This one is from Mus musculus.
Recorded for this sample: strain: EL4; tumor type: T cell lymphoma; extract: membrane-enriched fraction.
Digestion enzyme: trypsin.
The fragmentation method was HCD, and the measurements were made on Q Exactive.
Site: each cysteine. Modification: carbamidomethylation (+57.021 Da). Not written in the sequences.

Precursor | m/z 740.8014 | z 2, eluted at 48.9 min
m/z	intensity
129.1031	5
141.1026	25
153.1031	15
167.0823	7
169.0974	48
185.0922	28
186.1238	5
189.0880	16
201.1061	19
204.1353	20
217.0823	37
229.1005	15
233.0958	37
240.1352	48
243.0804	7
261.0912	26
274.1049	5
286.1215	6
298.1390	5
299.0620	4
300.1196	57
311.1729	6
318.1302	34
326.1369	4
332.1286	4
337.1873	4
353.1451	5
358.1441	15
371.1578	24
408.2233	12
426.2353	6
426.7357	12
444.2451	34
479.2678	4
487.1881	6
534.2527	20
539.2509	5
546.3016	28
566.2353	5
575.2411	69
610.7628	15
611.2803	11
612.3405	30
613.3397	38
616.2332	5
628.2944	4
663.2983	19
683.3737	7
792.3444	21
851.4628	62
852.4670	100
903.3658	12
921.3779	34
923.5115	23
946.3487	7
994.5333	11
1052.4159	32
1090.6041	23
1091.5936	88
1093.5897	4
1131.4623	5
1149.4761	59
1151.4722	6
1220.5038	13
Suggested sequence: EMAPMEEEGGTDGK
Certainty: 99%
Mods: none
Calculated monoisotopic mass: 1479.5858 Da
Error: +1.7 ppm
Matched intensity: 32%
From protein: Allergin-1 (Milr1, Q3TB92)
Organism: Mus musculus
Observed mass: 1479.588 Da
Order not shown by the fragments: E1-M2, G9-D12, G13-K14
Peak annotations:
129.1031 → y1-H2O
186.1238 → y2-H2O
204.1353 → y2
233.0958 → a2
243.0804 → b2-H2O
261.0912 → b2
274.1049 → internal-GTD
332.1286 → b3
358.1441 → internal-PME
487.1881 → internal-PMEE
534.2527 → y6
566.2353 → y11-H2O^2
575.2411 → y11^2
610.7628 → y12^2
616.2332 → internal-PMEEE
663.2983 → y7
792.3444 → y8
903.3658 → y9-H2O
921.3779 → y9
1052.4159 → y10
1131.4623 → y11-H2O
1149.4761 → y11
1220.5038 → y12
Further peaks fit a co-eluting peptide: SETAPAAPAAPAPAEK, charge 2, m/z 739.88; its peaks: b2 217.0823, b3 318.1302, y4 444.2451, y6 612.3405, b7 628.2944, y7 683.3737, y9 851.4628